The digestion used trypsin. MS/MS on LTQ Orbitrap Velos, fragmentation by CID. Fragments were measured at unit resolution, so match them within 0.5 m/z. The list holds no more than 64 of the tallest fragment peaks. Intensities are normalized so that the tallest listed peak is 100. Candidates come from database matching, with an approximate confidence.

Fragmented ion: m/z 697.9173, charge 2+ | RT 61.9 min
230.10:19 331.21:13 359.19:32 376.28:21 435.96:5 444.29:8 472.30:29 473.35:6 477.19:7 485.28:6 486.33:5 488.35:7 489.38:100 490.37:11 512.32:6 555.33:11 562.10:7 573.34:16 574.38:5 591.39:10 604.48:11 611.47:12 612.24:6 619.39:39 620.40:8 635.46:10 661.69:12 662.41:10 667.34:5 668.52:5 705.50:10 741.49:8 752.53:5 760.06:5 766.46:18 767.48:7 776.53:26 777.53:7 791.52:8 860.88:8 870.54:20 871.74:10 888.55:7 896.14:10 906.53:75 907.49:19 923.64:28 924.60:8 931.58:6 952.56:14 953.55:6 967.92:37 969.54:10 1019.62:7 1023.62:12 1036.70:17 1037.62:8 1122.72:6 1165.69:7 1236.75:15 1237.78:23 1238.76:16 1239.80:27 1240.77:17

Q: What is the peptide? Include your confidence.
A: (+229.16)-ELFATDLK(+229.16)
Assignment confidence: very high

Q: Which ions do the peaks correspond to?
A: 489.38 (y2) | 906.53 (b6) | 619.39 (b3) | 359.19 (b1) | 472.30 (b2) | 923.64 (y6) | 776.53 (y5) | 376.28 (y1) | 907.49 (b6+i) | 1036.70 (y7) | 331.21 (a1) | 490.37 (y2+i) | 604.48 (y3) | 591.39 (a3) | 705.50 (y4) | 662.41 (a4) | 791.52 (b5) | 620.40 (b3+i) | 1037.62 (y7+i) | 924.60 (y6+i) | 444.29 (a2) | 888.55 (b6-H2O) | 777.53 (y5+i) | 473.35 (b2+i)

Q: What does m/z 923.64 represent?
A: The ion observed at m/z 923.64 is y6. It represents the last 6 residues (FATDLK), charge 1+.